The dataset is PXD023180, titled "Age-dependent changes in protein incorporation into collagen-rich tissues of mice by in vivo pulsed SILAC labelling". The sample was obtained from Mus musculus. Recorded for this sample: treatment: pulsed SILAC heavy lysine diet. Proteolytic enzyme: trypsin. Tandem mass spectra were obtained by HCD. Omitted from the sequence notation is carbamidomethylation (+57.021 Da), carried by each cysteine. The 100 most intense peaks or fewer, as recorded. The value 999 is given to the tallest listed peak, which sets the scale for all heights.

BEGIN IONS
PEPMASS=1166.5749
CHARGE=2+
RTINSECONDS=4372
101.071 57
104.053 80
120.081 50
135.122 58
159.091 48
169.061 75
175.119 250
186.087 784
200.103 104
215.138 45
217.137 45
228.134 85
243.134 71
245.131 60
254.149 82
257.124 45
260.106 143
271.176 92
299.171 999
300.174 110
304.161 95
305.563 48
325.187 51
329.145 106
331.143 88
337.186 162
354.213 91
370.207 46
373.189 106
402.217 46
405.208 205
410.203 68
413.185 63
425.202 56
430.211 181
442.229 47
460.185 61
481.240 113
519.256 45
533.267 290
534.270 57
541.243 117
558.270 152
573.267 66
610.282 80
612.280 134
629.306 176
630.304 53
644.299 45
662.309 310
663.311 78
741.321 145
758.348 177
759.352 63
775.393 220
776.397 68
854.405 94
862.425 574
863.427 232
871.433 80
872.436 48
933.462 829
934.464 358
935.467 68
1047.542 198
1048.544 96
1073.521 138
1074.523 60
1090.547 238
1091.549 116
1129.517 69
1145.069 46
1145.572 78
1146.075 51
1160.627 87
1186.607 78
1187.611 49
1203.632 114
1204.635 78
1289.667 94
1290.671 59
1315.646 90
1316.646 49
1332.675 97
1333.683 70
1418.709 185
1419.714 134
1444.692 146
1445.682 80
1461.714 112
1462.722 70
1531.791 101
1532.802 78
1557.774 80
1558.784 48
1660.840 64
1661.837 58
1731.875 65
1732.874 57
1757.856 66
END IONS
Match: ANLMQAEIEELR[+0.9840]ASLEQTER (high)
Modifications: citrullination on R12 | Monoisotopic mass: 2331.1376 Da | Error: -1.0 ppm | Intensity explained: 78% | Cleavages seen: 18 of 19 | From protein: Myosin-4 (Myh4, Q5SX39) | Residues: 1682-1701 | Observed mass: 2331.135 Da
Assigned peaks:
m/z 101.071: imm. Q
m/z 104.053: imm. M
m/z 169.061: b2-NH3
m/z 175.119: y1
m/z 186.087: b2
m/z 200.103: internal-QA
m/z 215.138: internal-EI-CO
m/z 217.137: internal-LM-CO
m/z 228.134: internal-NL
m/z 243.134: internal-EI
m/z 245.131: internal-LM
m/z 260.106: internal-MQ
m/z 271.176: a3
m/z 299.171: b3
m/z 300.174: b3 iso1
m/z 304.161: y2
m/z 329.145: internal-QAE
m/z 331.143: internal-MQA
m/z 373.189: internal-LMQ
m/z 402.217: a4
m/z 405.208: y3
m/z 413.185: b4-NH3
m/z 430.211: b4
m/z 442.229: internal-QAEI
m/z 460.185: internal-MQAE
m/z 533.267: y4
m/z 534.270: y4 iso1
m/z 541.243: b5-NH3
m/z 558.270: b5
m/z 612.280: b6-NH3
m/z 629.306: b6
m/z 630.304: b6 iso1
m/z 644.299: y5-H2O
m/z 662.309: y5
m/z 663.311: y5 iso1
m/z 741.321: b7-NH3
m/z 758.348: b7
m/z 759.352: b7 iso1
m/z 775.393: y6
m/z 776.397: y6 iso1
m/z 854.405: b8-NH3
m/z 862.425: y7
m/z 863.427: y7 iso1
m/z 871.433: b8
m/z 872.436: b8 iso1
m/z 933.462: y8
m/z 934.464: y8 iso1
m/z 935.467: y8 iso2
m/z 1073.521: y9-NH3
m/z 1074.523: y9-NH3 iso1
m/z 1090.547: y9
m/z 1091.549: y9 iso1
m/z 1129.517: b10
m/z 1186.607: y10-NH3
m/z 1187.611: y10-NH3 iso1
m/z 1203.632: y10
m/z 1204.635: y10 iso1
m/z 1315.646: y11-NH3
m/z 1316.646: y11-NH3 iso1
m/z 1332.675: y11
m/z 1333.683: y11 iso1
m/z 1444.692: y12-NH3
m/z 1461.714: y12
m/z 1462.722: y12 iso1
m/z 1757.856: y15-NH3